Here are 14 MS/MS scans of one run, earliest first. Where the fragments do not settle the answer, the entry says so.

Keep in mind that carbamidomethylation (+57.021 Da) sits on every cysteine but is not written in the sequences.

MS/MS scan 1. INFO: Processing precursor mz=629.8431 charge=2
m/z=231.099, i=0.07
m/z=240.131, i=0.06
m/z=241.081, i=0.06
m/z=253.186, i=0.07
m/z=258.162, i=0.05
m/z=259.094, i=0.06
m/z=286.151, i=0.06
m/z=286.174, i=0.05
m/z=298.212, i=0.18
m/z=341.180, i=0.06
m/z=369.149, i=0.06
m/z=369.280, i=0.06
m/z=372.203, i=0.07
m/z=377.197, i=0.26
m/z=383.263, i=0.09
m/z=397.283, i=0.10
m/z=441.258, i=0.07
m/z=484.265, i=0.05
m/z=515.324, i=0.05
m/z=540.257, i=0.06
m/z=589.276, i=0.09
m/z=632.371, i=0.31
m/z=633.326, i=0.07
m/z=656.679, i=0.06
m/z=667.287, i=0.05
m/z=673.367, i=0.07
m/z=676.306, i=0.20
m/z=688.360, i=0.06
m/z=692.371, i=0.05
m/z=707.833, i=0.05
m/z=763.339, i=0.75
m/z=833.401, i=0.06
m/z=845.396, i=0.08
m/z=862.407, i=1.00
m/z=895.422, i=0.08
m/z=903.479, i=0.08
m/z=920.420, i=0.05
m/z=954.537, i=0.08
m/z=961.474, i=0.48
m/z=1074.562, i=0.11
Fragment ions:
internal-VVS: 286.174
b3: 298.212
y3: 377.197
internal-AIVV: 383.263
b4: 397.283
y5: 589.276
y6: 676.306
y7: 763.339
y8: 862.407
y9: 961.474
y10: 1074.562
Proposed sequence: LAIVVSSPDMAR [99%]
PTMs: none
Theoretical neutral mass: 1257.6751 Da
Precursor error: -2.7 ppm
Bonds covered: 7 of 11
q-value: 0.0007
Order not shown by the fragments: L1-A2, P8-D9, M10-R12

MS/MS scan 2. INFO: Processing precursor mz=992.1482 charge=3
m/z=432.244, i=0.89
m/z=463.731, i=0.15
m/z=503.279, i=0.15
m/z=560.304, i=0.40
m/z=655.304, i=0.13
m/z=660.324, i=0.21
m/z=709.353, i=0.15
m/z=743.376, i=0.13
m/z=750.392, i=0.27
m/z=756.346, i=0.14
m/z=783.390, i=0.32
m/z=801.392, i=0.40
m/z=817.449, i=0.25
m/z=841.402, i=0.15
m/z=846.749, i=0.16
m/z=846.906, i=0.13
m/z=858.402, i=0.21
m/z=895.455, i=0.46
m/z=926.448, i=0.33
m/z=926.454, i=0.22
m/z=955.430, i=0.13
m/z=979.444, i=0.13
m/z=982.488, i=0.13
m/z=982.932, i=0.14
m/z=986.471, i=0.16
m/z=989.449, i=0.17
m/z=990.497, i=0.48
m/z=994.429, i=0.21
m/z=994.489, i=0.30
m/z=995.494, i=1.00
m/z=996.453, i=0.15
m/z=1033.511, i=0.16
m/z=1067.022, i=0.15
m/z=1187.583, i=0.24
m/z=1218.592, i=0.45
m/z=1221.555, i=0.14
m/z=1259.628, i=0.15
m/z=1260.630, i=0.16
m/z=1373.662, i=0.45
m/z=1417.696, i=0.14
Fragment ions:
y4: 432.244
y5: 503.279
y6: 560.304
b6: 655.304
y15++: 709.353
b7: 756.346
y17++: 801.392
y9: 817.449
y18++: 858.402
b9: 926.454
p-NH3+++: 986.471
y11: 1033.511
y25-NH3++: 1187.583
y13: 1218.592
b12: 1259.628
b12 M+1: 1260.630
b13: 1373.662
y15: 1417.696
Proposed sequence: TPEQQATLGYVANPSQAGQSEGSLGAPSTK [90%]
PTMs: none
Theoretical neutral mass: 2973.4316 Da
Precursor error: -3.0 ppm
Bonds covered: 12 of 29
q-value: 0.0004
Order not shown by the fragments: T1-A6, L8-G9, Y10-A12, P14-S15, Q16-A17, G18-Q19, S20-E21, G22-L24, P27-K30

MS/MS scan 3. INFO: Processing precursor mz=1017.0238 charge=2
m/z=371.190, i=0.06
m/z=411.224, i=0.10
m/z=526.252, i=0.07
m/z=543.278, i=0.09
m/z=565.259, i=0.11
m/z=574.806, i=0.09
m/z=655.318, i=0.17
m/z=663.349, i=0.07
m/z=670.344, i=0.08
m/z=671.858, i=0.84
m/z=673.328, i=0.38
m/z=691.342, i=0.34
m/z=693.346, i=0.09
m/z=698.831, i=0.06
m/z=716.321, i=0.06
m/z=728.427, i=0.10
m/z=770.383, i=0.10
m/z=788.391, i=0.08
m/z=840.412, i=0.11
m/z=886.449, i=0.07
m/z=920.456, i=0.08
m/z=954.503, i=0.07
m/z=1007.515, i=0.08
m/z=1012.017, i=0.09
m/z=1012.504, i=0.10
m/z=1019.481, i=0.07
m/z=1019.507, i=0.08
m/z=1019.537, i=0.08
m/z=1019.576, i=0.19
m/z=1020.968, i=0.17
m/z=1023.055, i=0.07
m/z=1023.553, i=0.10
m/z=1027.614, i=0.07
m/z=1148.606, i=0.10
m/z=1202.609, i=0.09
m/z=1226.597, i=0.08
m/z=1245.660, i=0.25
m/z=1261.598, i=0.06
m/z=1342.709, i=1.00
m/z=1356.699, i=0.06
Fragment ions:
internal-IEQ: 371.190
y10++: 574.806
y12-NH3++: 663.349
y12++: 671.858
b8-H2O: 673.328
b8: 691.342
b9-H2O: 770.383
b9: 788.391
y7-NH3: 840.412
y8: 954.503
y10: 1148.606
y11: 1245.660
y12: 1342.709
Proposed sequence: TTVGFGGAPPPPPPSIEQQR [60%]

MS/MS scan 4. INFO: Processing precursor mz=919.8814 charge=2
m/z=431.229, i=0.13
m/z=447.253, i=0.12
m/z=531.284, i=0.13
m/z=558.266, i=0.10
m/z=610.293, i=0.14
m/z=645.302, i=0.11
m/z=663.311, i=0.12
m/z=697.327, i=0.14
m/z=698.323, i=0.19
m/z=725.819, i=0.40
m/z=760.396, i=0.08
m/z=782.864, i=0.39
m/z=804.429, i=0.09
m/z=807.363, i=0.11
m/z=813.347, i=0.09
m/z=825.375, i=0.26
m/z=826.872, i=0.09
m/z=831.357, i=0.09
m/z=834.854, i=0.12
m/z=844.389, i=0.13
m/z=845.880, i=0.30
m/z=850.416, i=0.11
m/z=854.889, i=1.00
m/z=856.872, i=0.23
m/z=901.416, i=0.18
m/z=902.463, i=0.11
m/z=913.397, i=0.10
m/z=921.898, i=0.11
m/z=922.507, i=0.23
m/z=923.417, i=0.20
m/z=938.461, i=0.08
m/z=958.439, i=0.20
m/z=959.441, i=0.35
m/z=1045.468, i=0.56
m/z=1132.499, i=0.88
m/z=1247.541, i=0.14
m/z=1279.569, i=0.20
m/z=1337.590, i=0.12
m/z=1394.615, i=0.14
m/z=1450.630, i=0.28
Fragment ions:
y4: 531.284
y7: 902.463
y9: 1132.499
y10: 1247.541
Proposed sequence: EADFEDDDEEIDQIR [90%]
PTMs: none
Theoretical neutral mass: 1837.7490 Da
Precursor error: -0.4 ppm
Bonds covered: 4 of 14
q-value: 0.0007
Order not shown by the fragments: E1-E5, E9-I11, D12-R15

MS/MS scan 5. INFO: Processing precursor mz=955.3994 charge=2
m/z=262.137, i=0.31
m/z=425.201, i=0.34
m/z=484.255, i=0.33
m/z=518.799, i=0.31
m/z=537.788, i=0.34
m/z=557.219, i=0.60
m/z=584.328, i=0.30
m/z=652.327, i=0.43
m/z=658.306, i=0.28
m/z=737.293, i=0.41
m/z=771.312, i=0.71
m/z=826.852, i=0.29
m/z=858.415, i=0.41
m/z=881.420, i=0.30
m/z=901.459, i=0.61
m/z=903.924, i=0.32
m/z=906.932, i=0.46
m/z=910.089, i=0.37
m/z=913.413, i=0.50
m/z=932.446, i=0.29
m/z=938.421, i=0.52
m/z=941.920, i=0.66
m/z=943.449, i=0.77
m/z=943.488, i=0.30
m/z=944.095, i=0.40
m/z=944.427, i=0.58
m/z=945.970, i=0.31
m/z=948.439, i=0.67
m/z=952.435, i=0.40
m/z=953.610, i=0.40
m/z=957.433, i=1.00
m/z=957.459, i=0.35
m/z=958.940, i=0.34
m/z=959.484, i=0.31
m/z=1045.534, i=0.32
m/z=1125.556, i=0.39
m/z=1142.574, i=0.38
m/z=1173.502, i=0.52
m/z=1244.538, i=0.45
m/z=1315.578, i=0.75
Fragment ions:
y2: 262.137
y3: 425.201
y5: 652.327
b8: 737.293
y7: 943.449
y9: 1173.502
y10: 1244.538
y11: 1315.578
Proposed sequence: GMDSGFAADDQYNLYDK [90%]
PTMs: none
Theoretical neutral mass: 1908.7836 Da
Precursor error: +0.3 ppm
Bonds covered: 7 of 16
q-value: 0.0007
Order not shown by the fragments: G1-F6, Q11-Y12, N13-L14, D16-K17

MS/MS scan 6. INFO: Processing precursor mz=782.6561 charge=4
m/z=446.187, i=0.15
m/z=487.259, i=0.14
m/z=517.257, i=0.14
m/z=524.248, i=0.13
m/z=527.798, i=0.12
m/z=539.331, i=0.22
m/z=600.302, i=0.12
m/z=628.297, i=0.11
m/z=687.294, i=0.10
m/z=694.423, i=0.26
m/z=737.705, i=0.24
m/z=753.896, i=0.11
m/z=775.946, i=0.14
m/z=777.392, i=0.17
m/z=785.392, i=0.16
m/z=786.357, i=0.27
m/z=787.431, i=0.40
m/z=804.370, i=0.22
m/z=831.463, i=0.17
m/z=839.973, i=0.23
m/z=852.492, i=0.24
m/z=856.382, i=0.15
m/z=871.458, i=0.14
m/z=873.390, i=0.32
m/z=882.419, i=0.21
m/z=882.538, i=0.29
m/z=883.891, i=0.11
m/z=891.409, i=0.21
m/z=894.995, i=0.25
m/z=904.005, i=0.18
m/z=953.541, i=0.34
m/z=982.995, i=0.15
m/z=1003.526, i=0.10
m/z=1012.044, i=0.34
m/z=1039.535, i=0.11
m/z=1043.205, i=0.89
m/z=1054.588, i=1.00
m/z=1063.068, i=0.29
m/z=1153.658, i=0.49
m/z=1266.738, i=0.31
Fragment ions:
internal-TSEQ: 446.187
b6: 517.257
y10++: 527.798
b7-H2O: 600.302
y6: 694.423
y15++: 775.946
b9-H2O: 786.357
b9: 804.370
y16-NH3++: 831.463
y16++: 839.973
y8: 852.492
b10-H2O: 873.390
b10: 891.409
y17-H2O++: 894.995
y17++: 904.005
y9: 953.541
y19-NH3++: 1003.526
y19++: 1012.044
p+++: 1043.205
y10: 1054.588
y11: 1153.658
y12: 1266.738
Proposed sequence: VTSASATGESLTSEQQNGLLVTTASPHSLLK [90%]
PTMs: none
Theoretical neutral mass: 3126.6045 Da
Precursor error: -2.9 ppm
Bonds covered: 13 of 30
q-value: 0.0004
Order not shown by the fragments: V1-A6, T7-E9, L11-T12, S13-E14, N17-L19, A24-S25, P26-K31

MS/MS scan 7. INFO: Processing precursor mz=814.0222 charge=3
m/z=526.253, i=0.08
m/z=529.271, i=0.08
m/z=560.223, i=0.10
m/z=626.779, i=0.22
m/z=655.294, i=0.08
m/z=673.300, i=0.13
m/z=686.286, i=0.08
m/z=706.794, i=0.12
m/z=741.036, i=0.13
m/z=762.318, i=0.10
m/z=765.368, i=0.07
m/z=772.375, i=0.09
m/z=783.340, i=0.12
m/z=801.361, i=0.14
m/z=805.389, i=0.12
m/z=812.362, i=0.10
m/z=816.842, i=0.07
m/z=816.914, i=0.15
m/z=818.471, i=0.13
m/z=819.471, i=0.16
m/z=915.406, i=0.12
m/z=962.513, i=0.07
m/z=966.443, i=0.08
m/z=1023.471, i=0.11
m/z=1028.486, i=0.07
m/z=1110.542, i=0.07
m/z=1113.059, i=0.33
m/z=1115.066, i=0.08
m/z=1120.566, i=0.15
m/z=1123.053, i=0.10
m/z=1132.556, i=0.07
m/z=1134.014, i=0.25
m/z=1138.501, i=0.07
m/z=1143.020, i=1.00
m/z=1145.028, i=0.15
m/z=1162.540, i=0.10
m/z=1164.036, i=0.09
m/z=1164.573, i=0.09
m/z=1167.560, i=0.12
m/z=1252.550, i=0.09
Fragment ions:
y12++: 626.779
b6-H2O: 655.294
b6: 673.300
y13++: 706.794
b7-H2O: 783.340
b7: 801.361
b8: 915.406
y9: 966.443
y10: 1023.471
b9: 1028.486
y11: 1138.501
y12: 1252.550
Proposed sequence: LDESEVQNLCNDGDNGSEGFIK [90%]
PTMs: only the fixed ones
Theoretical neutral mass: 2439.0496 Da
Precursor error: -2.0 ppm
Bonds covered: 8 of 21
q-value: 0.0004
Protein: Kinetochore-associated protein KNL-2 homolog (KNL2, F4KCE9)
Protein positions: 243-264
Order not shown by the fragments: L1-V6, D14-K22

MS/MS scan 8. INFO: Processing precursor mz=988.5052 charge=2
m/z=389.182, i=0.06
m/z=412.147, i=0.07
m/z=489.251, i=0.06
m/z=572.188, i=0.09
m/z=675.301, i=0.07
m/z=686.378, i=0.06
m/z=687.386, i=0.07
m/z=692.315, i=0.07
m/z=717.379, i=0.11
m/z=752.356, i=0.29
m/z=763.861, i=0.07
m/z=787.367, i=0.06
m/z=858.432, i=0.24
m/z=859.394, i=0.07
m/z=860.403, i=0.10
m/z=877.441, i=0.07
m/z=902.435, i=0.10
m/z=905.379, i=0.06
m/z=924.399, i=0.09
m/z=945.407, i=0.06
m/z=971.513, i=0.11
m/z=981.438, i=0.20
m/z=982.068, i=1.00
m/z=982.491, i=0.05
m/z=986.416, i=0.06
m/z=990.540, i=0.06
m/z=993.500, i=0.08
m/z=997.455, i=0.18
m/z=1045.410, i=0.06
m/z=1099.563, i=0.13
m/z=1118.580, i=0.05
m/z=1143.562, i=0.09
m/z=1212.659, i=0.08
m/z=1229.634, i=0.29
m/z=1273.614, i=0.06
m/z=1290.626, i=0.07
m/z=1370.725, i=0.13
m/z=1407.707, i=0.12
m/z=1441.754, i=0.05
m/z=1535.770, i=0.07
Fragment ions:
b7-H2O: 675.301
y6: 686.378
y8: 858.432
b9-NH3: 860.403
b9: 877.441
y9: 971.513
y10: 1099.563
b11: 1118.580
y11: 1212.659
b13-NH3: 1273.614
b13: 1290.626
y13: 1370.725
y14: 1441.754
Proposed sequence: ANTTFASAIQIGDPVSIDR [90%]
PTMs: none
Theoretical neutral mass: 1975.0011 Da
Precursor error: -2.6 ppm
Bonds covered: 7 of 18
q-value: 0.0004
Order not shown by the fragments: A1-F5, S7-A8, G12-D13, P14-R19

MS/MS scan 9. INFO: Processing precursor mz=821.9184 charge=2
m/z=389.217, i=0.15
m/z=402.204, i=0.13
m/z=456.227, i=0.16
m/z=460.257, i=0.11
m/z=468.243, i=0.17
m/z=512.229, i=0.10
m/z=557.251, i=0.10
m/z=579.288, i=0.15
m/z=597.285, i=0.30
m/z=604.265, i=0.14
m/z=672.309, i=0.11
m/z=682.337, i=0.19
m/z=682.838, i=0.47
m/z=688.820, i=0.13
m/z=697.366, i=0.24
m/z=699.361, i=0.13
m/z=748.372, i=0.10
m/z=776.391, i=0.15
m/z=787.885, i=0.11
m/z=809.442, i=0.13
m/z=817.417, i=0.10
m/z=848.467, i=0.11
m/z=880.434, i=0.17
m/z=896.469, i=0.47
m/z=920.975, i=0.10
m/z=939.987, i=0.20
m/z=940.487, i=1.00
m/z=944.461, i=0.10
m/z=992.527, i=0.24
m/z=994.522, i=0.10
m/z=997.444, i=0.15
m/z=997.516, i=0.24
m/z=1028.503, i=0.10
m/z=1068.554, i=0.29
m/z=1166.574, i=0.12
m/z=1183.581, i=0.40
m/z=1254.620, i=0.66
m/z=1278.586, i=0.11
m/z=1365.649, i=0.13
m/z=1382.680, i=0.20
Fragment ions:
b3: 389.217
b4: 460.257
y4: 468.243
y5: 597.285
y13-H2O++: 682.838
y7: 809.442
y8: 896.469
y9: 997.516
y10: 1068.554
y11: 1183.581
y12: 1254.620
y13-NH3: 1365.649
y13: 1382.680
Proposed sequence: FLQADATSLVESFSK [99%]
PTMs: none
Theoretical neutral mass: 1641.8250 Da
Precursor error: -1.7 ppm
Bonds covered: 9 of 14
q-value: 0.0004
Order not shown by the fragments: F1-L2, L9-V10, S12-K15

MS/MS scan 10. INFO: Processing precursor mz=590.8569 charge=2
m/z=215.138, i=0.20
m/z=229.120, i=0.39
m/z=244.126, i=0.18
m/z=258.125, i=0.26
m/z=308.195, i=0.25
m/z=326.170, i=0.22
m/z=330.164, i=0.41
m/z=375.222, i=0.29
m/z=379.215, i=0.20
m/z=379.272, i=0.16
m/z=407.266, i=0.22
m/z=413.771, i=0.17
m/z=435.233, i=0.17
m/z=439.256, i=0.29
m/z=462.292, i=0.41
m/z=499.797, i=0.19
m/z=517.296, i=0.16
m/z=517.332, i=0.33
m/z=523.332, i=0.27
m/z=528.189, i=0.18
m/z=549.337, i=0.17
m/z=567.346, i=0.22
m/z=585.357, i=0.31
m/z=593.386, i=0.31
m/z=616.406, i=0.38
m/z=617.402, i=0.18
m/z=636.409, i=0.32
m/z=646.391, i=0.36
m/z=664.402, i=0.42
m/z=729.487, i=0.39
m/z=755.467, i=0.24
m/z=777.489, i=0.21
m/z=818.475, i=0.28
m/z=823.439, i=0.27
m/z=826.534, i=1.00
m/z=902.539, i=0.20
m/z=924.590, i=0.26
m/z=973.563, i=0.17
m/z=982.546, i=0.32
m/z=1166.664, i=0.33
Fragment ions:
internal-VGS: 244.126
b2: 258.125
internal-PPL: 308.195
internal-PPLV: 407.266
y8++: 413.771
y9++: 462.292
y5: 517.332
internal-PLVGSL: 567.346
y6: 616.406
y7: 729.487
y8: 826.534
Proposed sequence: AWPPLVGSLIK [99%]
PTMs: none
Theoretical neutral mass: 1179.7016 Da
Precursor error: -2.0 ppm
Bonds covered: 5 of 10
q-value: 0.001
Protein: Sterol 14-demethylase (CYP51G1, Q9SAA9)
Protein positions: 45-55
Order not shown by the fragments: A1-W2, G7-K11

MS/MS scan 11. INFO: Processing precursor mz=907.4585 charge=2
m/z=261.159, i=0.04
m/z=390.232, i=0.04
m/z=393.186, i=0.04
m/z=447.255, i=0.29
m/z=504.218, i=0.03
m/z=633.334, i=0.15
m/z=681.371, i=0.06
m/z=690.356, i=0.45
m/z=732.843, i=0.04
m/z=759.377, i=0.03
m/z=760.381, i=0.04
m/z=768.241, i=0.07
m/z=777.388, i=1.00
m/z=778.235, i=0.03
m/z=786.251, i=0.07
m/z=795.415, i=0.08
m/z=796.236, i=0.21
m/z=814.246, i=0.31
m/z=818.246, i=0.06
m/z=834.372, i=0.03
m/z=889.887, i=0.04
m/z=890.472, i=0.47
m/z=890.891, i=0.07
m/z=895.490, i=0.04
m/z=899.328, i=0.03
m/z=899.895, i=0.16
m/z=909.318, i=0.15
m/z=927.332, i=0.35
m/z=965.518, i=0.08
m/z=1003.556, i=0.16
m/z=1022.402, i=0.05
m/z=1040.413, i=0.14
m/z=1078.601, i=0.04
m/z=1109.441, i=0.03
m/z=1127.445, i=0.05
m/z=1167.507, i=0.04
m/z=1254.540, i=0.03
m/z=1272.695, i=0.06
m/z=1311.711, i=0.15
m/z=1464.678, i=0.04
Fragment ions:
b2: 261.159
y5: 681.371
y14++: 777.388
y6: 795.415
y8: 965.518
y9: 1078.601
Proposed sequence: IFADDSSLAVNPFYVR [90%]
PTMs: none
Theoretical neutral mass: 1812.9046 Da
Precursor error: -1.2 ppm
Bonds covered: 5 of 15
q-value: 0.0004
Order not shown by the fragments: I1-F2, A3-S7, A9-V10, P12-R16

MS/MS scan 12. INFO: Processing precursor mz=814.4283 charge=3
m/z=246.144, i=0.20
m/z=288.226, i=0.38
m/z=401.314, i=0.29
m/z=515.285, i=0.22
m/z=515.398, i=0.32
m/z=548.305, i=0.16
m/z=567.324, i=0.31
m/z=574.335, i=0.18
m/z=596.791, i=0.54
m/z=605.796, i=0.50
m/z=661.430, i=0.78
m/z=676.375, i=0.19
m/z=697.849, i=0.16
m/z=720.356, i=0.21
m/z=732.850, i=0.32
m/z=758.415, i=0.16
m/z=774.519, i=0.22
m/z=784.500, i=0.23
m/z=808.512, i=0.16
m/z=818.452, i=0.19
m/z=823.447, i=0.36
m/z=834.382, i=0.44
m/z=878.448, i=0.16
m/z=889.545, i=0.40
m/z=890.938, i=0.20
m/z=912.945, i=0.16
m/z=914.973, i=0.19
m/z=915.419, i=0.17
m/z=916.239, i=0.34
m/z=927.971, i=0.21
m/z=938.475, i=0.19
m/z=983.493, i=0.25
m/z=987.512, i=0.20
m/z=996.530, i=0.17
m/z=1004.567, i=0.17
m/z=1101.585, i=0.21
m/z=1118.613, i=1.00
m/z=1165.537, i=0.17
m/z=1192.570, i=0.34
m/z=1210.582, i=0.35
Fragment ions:
y6: 661.430
y7: 774.519
b15++: 834.382
b16++: 890.938
Proposed sequence: TTIVSIGNCEERGYSIVTVKSK [60%]

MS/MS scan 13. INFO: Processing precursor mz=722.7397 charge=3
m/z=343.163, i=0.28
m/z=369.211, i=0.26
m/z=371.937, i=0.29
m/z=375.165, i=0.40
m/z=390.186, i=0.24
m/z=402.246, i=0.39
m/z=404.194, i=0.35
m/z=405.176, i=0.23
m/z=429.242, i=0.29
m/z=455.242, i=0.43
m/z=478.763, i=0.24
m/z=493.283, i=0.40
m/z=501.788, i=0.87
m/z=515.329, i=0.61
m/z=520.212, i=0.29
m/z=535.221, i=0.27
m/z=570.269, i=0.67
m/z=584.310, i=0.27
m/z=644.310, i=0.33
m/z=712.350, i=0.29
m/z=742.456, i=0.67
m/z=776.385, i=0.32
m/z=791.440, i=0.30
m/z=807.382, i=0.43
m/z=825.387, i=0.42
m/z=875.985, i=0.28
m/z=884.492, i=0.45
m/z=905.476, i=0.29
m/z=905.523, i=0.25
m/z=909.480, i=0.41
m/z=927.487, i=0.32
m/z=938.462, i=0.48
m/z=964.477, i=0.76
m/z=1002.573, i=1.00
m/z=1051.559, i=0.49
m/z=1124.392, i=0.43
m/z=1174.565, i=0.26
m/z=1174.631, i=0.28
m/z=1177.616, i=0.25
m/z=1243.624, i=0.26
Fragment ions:
internal-PTGI: 369.211
internal-PYN: 375.165
y3: 402.246
y8++: 501.788
y4: 515.329
internal-PAWNT: 570.269
y6: 742.456
y7: 905.523
y8: 1002.573
b10: 1051.559
Proposed sequence: LLPAWNTPTGIPYNIINLR [90%]
PTMs: none
Theoretical neutral mass: 2165.1997 Da
Precursor error: -1.1 ppm
Bonds covered: 6 of 18
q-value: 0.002
Protein: Mannosyl-oligosaccharide 1,2-alpha-mannosidase MNS1 (MNS1, Q9C512)
Protein positions: 211-229
Order not shown by the fragments: L1-G10, N14-I15, N17-R19

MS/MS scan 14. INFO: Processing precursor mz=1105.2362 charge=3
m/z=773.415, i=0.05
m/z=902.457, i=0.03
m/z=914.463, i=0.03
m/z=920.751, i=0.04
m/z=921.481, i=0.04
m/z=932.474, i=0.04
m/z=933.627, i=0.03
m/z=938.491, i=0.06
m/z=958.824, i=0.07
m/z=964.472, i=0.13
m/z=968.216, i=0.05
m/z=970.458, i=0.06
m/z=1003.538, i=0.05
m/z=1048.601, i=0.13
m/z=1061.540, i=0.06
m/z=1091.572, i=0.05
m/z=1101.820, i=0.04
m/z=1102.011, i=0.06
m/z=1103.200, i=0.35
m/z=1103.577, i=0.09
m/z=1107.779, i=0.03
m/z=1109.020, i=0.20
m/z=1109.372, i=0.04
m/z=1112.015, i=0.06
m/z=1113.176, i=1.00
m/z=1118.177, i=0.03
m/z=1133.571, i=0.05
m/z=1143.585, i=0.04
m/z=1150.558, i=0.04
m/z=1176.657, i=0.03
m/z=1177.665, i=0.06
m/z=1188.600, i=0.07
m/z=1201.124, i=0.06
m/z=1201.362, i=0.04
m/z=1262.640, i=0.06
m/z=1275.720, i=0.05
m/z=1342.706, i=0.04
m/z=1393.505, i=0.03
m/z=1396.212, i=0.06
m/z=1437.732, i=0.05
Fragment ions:
b7-H2O: 773.415
b8: 938.491
y9: 1048.601
y10: 1176.657
y21++: 1188.600
y11: 1275.720
Proposed sequence: LVQTYSVFPNQMETSDVVVQPYNSLLTLK [60%]

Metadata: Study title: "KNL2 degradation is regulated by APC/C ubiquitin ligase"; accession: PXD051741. Derived from Arabidopsis thaliana. Peptides were produced with trypsin as the protease. Data acquired on maXis.